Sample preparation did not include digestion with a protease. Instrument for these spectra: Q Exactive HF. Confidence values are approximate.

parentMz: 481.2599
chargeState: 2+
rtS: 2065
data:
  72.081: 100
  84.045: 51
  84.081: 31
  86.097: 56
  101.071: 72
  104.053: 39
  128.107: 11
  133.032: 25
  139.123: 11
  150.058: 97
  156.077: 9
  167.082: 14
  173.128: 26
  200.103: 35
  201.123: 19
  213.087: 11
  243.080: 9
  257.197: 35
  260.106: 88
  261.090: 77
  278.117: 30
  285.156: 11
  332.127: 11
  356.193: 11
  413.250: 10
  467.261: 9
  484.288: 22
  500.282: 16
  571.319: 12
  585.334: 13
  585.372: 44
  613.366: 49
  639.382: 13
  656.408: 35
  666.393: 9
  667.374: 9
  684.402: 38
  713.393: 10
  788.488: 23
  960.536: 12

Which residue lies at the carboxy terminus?
Methionine, written M.

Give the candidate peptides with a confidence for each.
VTKGNIAQM
Confidence: secure

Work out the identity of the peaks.
Imm-V = 72.081 | y1 = 150.058 | y2-H2O = 260.106 | y2-NH3 = 261.090 | Imm-Q = 101.071 | Imm-L/I = 86.097 | Imm-Q-NH3 = 84.045 | b6 = 613.366 | a6 = 585.372 | Imm-M = 104.053 | b7 = 684.402 | int(AQ) = 200.103 | a7 = 656.408 | Imm-K-NH3 = 84.081 | y2 = 278.117 | a2 = 173.128 | b2 = 201.123 | b5 = 500.282 | int(GNI) = 285.156 | int(GNIA) = 356.193 | y3-NH3 = 332.127 | int(KGNI) = 413.250 | b7-H2O = 666.393 | b7-NH3 = 667.374